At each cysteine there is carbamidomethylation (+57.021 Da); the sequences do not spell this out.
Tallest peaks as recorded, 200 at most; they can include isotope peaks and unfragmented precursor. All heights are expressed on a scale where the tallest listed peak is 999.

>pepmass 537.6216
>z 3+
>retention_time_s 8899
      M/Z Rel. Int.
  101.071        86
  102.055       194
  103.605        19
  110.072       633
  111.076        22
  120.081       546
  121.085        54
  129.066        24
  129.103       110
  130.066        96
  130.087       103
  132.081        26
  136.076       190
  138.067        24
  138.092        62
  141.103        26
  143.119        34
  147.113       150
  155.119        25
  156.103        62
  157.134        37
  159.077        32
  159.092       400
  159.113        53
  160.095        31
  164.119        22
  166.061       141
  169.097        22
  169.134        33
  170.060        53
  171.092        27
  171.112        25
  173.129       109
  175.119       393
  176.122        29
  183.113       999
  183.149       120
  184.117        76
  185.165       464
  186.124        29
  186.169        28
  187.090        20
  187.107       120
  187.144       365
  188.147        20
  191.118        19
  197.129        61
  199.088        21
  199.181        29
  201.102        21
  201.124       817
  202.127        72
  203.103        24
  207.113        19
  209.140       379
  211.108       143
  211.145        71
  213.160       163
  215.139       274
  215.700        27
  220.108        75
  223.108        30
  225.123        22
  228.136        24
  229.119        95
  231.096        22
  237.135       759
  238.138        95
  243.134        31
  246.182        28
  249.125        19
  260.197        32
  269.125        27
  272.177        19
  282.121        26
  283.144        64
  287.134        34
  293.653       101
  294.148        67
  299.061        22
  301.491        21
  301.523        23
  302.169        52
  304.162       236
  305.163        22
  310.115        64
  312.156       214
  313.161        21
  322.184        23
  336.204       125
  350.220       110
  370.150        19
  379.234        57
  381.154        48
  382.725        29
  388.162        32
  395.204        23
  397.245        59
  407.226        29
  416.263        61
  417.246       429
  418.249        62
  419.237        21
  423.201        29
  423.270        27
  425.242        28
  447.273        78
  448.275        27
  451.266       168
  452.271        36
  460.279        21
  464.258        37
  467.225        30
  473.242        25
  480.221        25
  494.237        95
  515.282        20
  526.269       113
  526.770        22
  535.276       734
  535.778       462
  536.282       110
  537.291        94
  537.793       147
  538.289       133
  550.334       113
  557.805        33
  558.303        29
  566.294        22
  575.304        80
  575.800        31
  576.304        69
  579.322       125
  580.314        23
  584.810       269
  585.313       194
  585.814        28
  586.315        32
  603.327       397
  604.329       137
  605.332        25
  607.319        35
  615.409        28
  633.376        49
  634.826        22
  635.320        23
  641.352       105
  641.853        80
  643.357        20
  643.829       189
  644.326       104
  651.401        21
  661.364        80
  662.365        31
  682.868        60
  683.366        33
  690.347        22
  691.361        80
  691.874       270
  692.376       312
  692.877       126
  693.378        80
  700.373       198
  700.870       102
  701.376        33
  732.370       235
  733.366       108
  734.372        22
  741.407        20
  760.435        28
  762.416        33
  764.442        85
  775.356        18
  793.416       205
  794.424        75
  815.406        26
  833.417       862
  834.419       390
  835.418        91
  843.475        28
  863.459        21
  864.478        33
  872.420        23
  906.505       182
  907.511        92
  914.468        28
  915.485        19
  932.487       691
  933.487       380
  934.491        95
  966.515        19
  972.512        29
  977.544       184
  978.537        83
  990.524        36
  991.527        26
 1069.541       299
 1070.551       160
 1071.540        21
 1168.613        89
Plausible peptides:
- EVTLVHVTEWIER	confident
Formula: C73H115N19O22
Mass error: -2.1 ppm
Bonds covered: 12 of 12
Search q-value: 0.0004
Source protein: Testis expressed 2 (TEX2, A0A8V1AJJ1)
Protein positions: 1111-1123
Interpreted peaks:
ion	m/z
a1	102.055
imm. H	110.072
imm. H M+1	111.076
imm. W	159.092
imm. W M+1	160.095
y1	175.119
y1 M+1	176.122
internal LV-28	185.165
internal LV-28 M+1	186.169
internal TL-28	187.144
internal TL-28 M+1	188.147
internal TL-18	197.129
a2	201.124
a2 M+1	202.127
internal TE-28	203.103
internal VH-28	209.140
b2-18	211.108
internal LV	213.160
internal TL	215.139
internal IE-18	225.123
b2	229.119
internal TE	231.096
internal VH	237.135
internal VH M+1	238.138
internal IE	243.134
y2-17	287.134
y4-17^2+	293.653
y4^2+	302.169
y2	304.162
y2 M+1	305.163
b3-18	312.156
b3-18 M+1	313.161
internal VHV	336.204
internal LVH	350.220
y3	417.246
y3 M+1	418.249
b4-18	425.242
internal TLVH	451.266
internal TLVH M+1	452.271
internal HVTE	467.225
y8-18^2+	526.269
y8-18^2+ M+1	526.770
y8^2+	535.276
y8^2+ M+1	535.778
y8^2+ M+2	536.282
y9^2+	584.810
y4-18	585.313
y4-18 M+1	586.315
y4	603.327
y4 M+1	604.329
y4 M+2	605.332
y10^2+	641.352
y10^2+ M+1	641.853
b6-18	661.364
b6-18 M+1	662.365
y11-18^2+	682.868
y11-18^2+ M+1	683.366
y11^2+	691.874
y11^2+ M+1	692.376
y11^2+ M+2	692.877
y11^2+ M+3	693.378
y5	732.370
y12^2+	741.407
b7-18	760.435
y6-18	815.406
y6	833.417
y6 M+1	834.419
y6 M+2	835.418
y7-18	914.468
y7	932.487
y7 M+1	933.487
y7 M+2	934.491
b9-18	990.524
b9-18 M+1	991.527
y8	1069.541
y8 M+1	1070.551
y9	1168.613

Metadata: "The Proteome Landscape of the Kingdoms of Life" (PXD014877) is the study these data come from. Sample conditions: organism: Gallus gallus; fraction: high-pH fraction 7. Cleavage enzyme: trypsin. MS2 spectra: HCD, acquired on Q Exactive.